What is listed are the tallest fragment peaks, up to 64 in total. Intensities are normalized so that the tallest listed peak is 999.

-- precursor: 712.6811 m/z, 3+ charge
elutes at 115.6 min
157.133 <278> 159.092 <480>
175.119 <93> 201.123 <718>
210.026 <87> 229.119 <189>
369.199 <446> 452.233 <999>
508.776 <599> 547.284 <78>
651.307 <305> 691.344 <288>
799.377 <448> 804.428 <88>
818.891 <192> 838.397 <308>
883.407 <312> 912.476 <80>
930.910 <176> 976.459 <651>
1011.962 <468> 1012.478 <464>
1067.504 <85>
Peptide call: IAWEC(cam)DHALKISEVDGHR
Assignment confidence: fairly high, 90%
Formula: C92H142N28O29S; Calculated monoisotopic mass: 2135.0218 Da; Intensity explained: 58%; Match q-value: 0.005; Organism: Pseudomonas putida; Observed mass: 2135.021 Da; Order taken from the database: C5-I11, S12-D15, G16-H17
Peak labels: 201.123 is IS internal, 976.459 is y16²⁺, 159.092 is imm. W, 1011.962 is y17²⁺, 799.377 is y7, 369.199 is y3, 883.407 is y15²⁺, 651.307 is y16³⁺, 157.133 is a2, 818.891 is y14²⁺, 229.119 is EV internal, 175.119 is y1

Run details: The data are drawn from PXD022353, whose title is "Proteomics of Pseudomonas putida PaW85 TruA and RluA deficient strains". Organism(s): Pseudomonas putida KT2440. The sample: strain: PaW85 (KT2440 isogenic); material: whole cells; genotype: wild type; medium: M9 glucose + casamino acids; time: mid-log phase. The proteins were cleaved with trypsin. The measurements were made on LTQ Orbitrap XL.